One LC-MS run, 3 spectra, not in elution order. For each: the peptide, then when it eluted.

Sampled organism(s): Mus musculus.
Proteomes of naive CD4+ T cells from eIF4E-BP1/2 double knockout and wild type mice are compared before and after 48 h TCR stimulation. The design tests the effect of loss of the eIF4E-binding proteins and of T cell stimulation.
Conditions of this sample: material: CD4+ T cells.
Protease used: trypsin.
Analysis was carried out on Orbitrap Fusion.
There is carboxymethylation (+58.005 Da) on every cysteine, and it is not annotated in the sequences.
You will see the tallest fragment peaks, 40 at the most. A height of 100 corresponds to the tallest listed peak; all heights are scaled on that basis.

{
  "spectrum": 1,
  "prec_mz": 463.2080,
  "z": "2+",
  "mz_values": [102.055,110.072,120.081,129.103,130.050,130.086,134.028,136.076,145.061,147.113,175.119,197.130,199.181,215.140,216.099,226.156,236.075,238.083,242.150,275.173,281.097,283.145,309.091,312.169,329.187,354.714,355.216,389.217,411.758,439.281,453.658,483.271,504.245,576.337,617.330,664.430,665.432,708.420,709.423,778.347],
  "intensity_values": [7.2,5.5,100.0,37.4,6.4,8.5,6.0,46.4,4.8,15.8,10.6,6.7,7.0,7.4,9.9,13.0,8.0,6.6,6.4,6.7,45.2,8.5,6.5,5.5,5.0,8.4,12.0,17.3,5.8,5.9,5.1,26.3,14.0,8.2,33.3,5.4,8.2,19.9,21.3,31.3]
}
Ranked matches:
#1 FCLDNGAK	0.99
Peak labels: 120.081 [F immonium] | 281.097 [a2+] | 129.103 [y1-H2O+] | 617.330 [y6+] | 778.347 [y7+] | 389.217 [y4+] | 147.113 [y1+] | 504.245 [y5+] | 130.086 [y1-NH3+] | 275.173 [y3+] | 309.091 [b2+]
Recorded at 39.5 min

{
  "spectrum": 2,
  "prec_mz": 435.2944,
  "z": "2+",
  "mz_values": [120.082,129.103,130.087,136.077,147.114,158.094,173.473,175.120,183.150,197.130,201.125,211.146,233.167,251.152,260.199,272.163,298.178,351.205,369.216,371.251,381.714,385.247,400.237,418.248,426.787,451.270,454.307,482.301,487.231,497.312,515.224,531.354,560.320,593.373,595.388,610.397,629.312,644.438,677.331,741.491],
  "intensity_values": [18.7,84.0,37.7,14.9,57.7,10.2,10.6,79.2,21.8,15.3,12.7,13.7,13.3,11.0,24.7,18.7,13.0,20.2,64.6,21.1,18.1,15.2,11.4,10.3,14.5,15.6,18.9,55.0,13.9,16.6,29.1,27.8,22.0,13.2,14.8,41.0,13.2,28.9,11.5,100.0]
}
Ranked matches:
#1 KPLSAIIK	0.99
Peak labels: 741.491 [y7+] | 129.103 [y1-H2O+] | 369.216 [int. PLSA] | 147.114 [y1+] | 482.301 [int. PLSAI] | 610.397 [b6+] | 130.087 [y1-NH3+] | 644.438 [y6+] | 531.354 [y5+] | 260.199 [y2+] | 371.251 [y7++] | 272.163 [int. LSA] | 497.312 [b5+] | 385.247 [int. LSAI] | 595.388 [int. PLSAII] | 426.787 [parent-NH3++] | 593.373 [b6-NH3+] | 298.178 [int. PLS]
Recorded at 30.9 min

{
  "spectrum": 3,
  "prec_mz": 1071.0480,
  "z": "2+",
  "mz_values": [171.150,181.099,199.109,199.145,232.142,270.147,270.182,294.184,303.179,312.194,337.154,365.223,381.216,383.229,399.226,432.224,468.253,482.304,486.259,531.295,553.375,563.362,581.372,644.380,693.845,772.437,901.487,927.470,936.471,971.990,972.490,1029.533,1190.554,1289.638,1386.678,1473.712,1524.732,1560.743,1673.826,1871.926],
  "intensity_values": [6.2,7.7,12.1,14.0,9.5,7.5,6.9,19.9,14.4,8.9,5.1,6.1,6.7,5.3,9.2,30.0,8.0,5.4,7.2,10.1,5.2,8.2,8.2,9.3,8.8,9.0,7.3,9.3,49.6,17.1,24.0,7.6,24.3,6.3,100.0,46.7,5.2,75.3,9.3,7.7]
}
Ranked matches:
#1 VVAPTISSPVCQEQLVEAGR	0.99
Peak labels: 1386.678 [y12+] | 1560.743 [y14+] | 936.471 [y17++] | 1473.712 [y13+] | 432.224 [y4+] | 1190.554 [y10+] | 972.490 [y18++ iso1] | 294.184 [int. PTI-H2O] | 971.990 [y18++] | 303.179 [y3+] | 199.145 [b2+] | 199.109 [int. PT] | 531.295 [y5+] | 232.142 [y2+] | 1673.826 [y15+] | 644.380 [y6+] | 927.470 [y17-H2O++] | 399.226 [int. PTIS] | 772.437 [y7+] | 312.194 [int. PTI] | 693.845 [y12++] | 563.362 [b6-H2O+] | 581.372 [b6+] | 1871.926 [y17+] | 181.099 [int. PT-H2O] | 1029.533 [y9+] | 270.147 [int. APT] | 901.487 [y8+] | 486.259 [int. PTISS] | 270.182 [b3+] | 1289.638 [y11+] | 171.150 [a2+] | 383.229 [int. APTI] | 553.375 [a6+]
Recorded at 67.3 min